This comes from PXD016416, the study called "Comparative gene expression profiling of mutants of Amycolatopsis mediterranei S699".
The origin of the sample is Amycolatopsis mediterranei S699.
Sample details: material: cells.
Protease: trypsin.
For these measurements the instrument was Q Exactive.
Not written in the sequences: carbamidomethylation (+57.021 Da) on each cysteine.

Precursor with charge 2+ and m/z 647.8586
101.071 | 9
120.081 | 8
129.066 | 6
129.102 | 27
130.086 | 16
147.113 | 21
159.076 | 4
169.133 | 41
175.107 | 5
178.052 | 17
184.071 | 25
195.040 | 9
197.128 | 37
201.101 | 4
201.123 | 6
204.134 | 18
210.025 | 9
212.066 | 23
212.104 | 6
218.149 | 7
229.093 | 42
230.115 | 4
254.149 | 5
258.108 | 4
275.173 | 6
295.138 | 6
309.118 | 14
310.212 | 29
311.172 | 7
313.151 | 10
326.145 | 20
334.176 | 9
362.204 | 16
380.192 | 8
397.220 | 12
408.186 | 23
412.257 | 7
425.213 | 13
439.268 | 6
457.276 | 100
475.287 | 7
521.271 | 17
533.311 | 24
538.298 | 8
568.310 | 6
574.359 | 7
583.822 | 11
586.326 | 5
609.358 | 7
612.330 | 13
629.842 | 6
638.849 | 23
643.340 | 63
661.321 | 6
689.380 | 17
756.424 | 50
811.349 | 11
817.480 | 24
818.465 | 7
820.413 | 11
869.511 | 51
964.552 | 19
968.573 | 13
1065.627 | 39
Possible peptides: {"AGTTFKDVISGAK": "90%"}
Modifications: none; Chemical formula: C57H95N15O19; Monoisotopic mass: 1293.6929 Da; Share of listed intensity explained: 34%; Bonds covered: 12 of 12; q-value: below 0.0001; Source protein: DNA-binding protein HU-beta (RAM_08760, A0A9R0NTC0); Precursor neutral mass: 1293.703 Da; Order not fixed by the main ion series: none
Matched peaks: {"457.276": "y(5)-18", "129.102": "y(1)-18", "817.480": "y(8)", "638.849": "p-18^2", "147.113": "y(1)", "964.552": "y(9)", "689.380": "y(7)", "362.204": "y(4)", "130.086": "y(1)-17", "612.330": "y(12)^2", "820.413": "b(8)", "583.822": "y(11)^2", "313.151": "b(4)-18", "101.071": "a(2)", "120.081": "immonium F", "574.359": "y(6)", "218.149": "y(2)", "475.287": "y(5)", "275.173": "y(3)", "201.123": "y(2)-17", "212.104": "b(3)-18", "129.066": "b(2)", "230.115": "b(3)"}
Another precursor seems to contribute: NNPVLIGEPGVGK, 2+, precursor 647.36. Ions: y(2) 204.134, b(2) 229.093, b(3) 326.145, b(4) 425.213, b(5) 538.298, y(7) 643.340, y(8) 756.424, y(9) 869.511, y(10) 968.573, y(11) 1065.627